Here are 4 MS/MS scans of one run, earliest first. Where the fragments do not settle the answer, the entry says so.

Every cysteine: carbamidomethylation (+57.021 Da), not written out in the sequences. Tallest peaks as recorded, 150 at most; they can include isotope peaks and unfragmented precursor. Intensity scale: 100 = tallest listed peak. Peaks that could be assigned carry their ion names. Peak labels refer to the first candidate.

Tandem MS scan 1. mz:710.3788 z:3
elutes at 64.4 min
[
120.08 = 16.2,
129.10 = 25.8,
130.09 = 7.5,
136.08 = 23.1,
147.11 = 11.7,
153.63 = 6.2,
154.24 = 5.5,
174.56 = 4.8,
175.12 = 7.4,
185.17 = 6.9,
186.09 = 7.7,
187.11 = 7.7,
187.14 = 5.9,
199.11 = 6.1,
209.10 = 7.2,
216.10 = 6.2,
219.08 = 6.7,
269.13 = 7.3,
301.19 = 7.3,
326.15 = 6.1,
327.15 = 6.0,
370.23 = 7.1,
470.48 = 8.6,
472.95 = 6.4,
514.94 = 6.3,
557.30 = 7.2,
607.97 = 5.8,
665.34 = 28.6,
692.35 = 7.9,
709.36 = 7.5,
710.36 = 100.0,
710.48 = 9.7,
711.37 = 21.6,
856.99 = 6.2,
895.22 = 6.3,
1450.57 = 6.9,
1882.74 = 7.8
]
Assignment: unknown

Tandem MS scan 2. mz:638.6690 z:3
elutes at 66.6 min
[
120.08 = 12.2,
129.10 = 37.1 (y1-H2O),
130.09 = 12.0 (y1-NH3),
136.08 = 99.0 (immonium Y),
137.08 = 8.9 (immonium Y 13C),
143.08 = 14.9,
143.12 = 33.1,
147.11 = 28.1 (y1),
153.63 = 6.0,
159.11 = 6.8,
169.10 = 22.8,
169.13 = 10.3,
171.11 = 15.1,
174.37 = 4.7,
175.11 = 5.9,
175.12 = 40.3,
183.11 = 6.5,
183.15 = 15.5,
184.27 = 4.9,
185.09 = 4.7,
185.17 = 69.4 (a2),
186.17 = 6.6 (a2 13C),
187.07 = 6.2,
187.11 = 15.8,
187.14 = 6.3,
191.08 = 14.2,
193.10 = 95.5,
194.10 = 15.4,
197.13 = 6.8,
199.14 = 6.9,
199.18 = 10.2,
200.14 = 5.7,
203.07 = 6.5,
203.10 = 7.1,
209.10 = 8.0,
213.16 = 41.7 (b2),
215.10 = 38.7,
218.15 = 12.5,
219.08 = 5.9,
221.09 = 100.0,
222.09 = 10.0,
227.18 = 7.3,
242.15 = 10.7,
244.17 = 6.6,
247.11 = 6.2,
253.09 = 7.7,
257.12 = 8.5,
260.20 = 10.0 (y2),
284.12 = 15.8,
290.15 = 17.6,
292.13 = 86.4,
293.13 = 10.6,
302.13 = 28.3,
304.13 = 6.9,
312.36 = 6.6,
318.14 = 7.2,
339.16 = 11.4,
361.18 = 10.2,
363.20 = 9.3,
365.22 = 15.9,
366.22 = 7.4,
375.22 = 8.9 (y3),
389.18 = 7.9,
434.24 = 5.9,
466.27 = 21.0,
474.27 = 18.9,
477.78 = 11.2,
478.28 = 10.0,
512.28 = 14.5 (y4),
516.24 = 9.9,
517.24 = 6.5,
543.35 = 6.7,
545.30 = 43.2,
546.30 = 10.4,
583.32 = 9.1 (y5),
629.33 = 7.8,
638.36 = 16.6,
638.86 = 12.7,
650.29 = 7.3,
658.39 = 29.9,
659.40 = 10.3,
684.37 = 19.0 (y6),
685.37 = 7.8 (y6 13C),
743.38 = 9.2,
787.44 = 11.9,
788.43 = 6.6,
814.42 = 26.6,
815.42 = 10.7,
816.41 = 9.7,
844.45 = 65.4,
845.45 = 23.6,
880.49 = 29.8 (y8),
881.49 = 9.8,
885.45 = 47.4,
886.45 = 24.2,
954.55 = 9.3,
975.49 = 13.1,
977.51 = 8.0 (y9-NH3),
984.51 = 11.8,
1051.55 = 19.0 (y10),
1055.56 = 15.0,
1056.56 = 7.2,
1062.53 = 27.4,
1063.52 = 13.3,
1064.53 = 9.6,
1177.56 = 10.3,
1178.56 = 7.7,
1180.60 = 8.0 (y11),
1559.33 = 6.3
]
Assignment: IVVGYTTEGNPVTAHDLK
Posterior probability: 0.99
Alternative assignments: none
Explained intensity: 23%
Bonds covered: 10 of 17

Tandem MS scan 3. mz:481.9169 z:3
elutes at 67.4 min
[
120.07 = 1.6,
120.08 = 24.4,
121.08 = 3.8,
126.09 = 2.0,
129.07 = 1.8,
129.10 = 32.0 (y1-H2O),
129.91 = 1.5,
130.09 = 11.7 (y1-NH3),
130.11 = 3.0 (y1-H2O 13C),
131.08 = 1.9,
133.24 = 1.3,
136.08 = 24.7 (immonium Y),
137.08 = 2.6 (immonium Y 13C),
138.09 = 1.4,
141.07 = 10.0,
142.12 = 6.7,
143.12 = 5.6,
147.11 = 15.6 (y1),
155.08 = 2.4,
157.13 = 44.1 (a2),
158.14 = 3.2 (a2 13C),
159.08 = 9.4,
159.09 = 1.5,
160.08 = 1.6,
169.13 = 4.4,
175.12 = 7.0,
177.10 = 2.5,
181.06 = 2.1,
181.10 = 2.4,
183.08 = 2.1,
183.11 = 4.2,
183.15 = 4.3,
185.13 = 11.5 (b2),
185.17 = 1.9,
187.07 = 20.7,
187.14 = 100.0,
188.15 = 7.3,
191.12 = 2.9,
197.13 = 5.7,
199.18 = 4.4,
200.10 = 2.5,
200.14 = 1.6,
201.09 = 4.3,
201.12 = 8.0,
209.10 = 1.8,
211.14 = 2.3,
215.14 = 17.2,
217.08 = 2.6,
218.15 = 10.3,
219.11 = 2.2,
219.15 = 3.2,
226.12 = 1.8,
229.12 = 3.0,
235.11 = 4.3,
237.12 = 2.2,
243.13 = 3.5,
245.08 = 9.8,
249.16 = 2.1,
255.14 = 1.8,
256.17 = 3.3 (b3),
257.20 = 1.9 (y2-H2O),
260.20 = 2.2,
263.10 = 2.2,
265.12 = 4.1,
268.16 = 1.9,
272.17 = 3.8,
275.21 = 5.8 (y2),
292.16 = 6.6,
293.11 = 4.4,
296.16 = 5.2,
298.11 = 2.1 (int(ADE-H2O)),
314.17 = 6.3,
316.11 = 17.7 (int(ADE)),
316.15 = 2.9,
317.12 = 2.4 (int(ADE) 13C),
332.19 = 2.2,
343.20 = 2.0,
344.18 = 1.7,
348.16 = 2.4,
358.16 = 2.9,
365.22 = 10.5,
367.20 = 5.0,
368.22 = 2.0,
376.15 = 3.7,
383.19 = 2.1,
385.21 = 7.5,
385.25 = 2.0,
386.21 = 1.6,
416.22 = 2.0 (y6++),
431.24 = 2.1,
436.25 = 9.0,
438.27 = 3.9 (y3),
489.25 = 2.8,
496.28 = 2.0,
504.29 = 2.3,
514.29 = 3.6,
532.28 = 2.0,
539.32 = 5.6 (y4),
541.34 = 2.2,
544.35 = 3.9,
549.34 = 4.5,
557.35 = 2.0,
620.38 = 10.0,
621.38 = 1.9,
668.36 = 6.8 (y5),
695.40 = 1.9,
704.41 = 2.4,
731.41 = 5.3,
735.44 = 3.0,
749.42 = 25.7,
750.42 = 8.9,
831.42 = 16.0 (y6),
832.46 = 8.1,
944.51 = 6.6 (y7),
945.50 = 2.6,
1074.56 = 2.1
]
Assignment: AIADEIYETYKK
Posterior probability: 0.99
Alternative assignments: none
Explained intensity: 30%
Bonds covered: 9 of 11

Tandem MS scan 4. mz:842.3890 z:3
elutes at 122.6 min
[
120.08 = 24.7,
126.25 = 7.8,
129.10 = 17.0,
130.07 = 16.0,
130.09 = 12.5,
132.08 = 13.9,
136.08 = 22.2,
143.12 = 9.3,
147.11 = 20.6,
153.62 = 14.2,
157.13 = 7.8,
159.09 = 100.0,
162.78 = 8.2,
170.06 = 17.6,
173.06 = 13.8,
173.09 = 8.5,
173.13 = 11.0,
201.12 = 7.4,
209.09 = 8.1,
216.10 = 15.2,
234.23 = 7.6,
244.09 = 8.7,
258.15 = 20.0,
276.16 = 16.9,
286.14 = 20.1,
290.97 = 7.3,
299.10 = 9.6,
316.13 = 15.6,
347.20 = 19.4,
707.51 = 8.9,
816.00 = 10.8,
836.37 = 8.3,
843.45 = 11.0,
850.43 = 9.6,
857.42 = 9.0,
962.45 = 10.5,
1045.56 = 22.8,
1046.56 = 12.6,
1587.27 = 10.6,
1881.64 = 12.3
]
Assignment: unknown

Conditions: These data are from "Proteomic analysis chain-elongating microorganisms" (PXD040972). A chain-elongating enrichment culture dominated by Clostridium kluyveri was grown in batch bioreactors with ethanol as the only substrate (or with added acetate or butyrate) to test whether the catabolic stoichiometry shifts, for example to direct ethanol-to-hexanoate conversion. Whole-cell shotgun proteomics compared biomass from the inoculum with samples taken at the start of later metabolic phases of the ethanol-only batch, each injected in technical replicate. Experimental condition: organism: Clostridium kluyveri-dominated enrichment culture; material: cell pellet; medium: mineral medium. The digestion used trypsin. Instrument: Q Exactive (fragmentation by HCD).